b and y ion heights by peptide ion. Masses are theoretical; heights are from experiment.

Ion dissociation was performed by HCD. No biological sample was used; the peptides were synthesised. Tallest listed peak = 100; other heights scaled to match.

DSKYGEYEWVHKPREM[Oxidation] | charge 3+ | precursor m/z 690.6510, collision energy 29
166.053 6 y(1)
203.066 4 b(2)
331.161 15 b(3)
407.205 32 y(6)++
456.740 9 y(7)++
494.225 21 b(4)
548.250 55 y(4)
549.779 17 y(8)++
551.246 4 b(5)
579.741 2 b(9)++
614.301 4 y(9)++
676.345 30 y(5)
680.289 4 b(6)
695.832 19 y(10)++
697.804 4 b(11)++
760.354 6 y(11)++
761.852 15 b(12)++
788.864 87 y(12)++
813.404 34 y(6)
870.396 100 y(13)++
912.472 6 y(7)
934.443 6 y(14)++
972.395 11 b(8)
1098.551 4 y(8)
1158.474 4 b(9)
1257.542 4 b(10)

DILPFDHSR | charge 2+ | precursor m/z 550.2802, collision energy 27
229.118 61 b(2)
262.151 1 y(2)
342.202 10 b(3)
379.683 100 y(6)++
399.210 6 y(3)
436.225 44 y(7)++
492.767 1 y(8)++
514.237 4 y(4)
661.305 6 y(5)
758.358 92 y(6)
871.442 10 y(7)

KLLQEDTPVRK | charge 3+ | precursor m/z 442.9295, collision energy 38
147.113 8 y(1)
242.186 5 b(2)
250.171 26 y(4)++
300.695 4 y(5)++
303.214 11 y(2)
355.270 12 b(3)
402.282 25 y(3)
483.329 6 b(4)
499.335 100 y(4)
600.383 28 y(5)
612.372 3 b(5)
715.410 14 y(6)
727.398 12 b(6)
844.452 13 y(7)
972.511 6 y(8)

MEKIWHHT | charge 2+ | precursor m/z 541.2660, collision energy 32
120.066 6 y(1)
257.124 100 y(2)
261.090 31 b(2)
389.185 17 b(3)
394.183 50 y(3)
411.224 39 y(6)++
475.746 14 y(7)++
481.737 13 b(7)++
502.269 35 b(4)
580.263 52 y(4)
688.349 8 b(5)
693.347 51 y(5)
821.442 46 y(6)
825.408 47 b(6)
950.484 18 y(7)

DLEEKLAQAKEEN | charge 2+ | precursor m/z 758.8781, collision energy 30
133.061 44 y(1)
229.118 84 b(2)
262.103 10 y(2)
358.161 70 b(3)
391.146 13 y(3)
487.203 48 b(4)
515.780 23 y(9)++
519.241 53 y(4)
580.301 38 y(10)++
590.278 63 y(5)
615.298 20 b(5)
628.330 49 b(11)++
644.823 26 y(11)++
692.851 100 b(12)++
701.365 36 y(12)++
718.337 32 y(6)
728.383 71 b(6)
789.374 85 y(7)
799.420 52 b(7)
902.458 67 y(8)
927.478 29 b(8)
998.515 34 b(9)
1030.553 35 y(9)
1126.610 19 b(10)
1159.595 22 y(10)
1255.653 13 b(11)
1288.638 11 y(11)

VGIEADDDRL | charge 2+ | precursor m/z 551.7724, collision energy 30
132.102 2 y(1)
157.097 9 b(2)
270.181 15 b(3)
288.203 7 y(2)
399.224 8 b(4)
403.230 18 y(3)
417.185 2 y(7)++
473.727 10 y(8)++
518.257 13 y(4)
633.284 31 y(5)
704.321 79 y(6)
815.342 15 b(8)
833.364 100 y(7)
946.448 12 y(8)
1003.469 53 y(9)

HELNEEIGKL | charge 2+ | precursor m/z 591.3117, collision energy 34
132.102 7 y(1)
260.197 31 y(2)
267.109 68 b(2)
317.218 41 y(3)
376.664 3 b(6)++
380.193 20 b(3)
430.302 14 y(4)
494.236 15 b(4)
623.278 39 b(5)
688.388 3 y(6)
752.321 100 b(6)
802.430 9 y(7)
865.405 41 b(7)
915.515 26 y(8)
922.427 32 b(8)
1044.557 17 y(9)

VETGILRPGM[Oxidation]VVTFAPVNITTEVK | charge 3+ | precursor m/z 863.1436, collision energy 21
229.118 17 b(2)
246.181 3 y(2)
330.166 5 b(3)
387.187 3 b(4)
500.271 9 b(5)
500.787 30 y(9)++
535.787 4 b(10)++
536.306 10 y(10)++
585.321 16 b(11)++
609.840 4 y(11)++
613.356 3 b(6)
634.855 21 b(12)++
660.364 7 y(12)++
685.379 24 b(13)++
709.898 4 y(13)++
758.913 20 b(14)++
759.432 14 y(14)++
769.457 18 b(7)
794.432 57 b(15)++
804.446 3 y(7)
842.958 3 b(16)++
909.987 9 y(17)++
988.038 10 y(18)++
1000.567 100 y(9)
1044.580 15 y(19)++
1071.604 28 y(10)
1101.122 5 y(20)++
1129.632 7 y(21)++
1169.635 6 b(11)
1180.156 27 y(22)++
1218.673 20 y(11)
1268.703 10 b(12)
1319.721 34 y(12)
1587.856 8 b(15)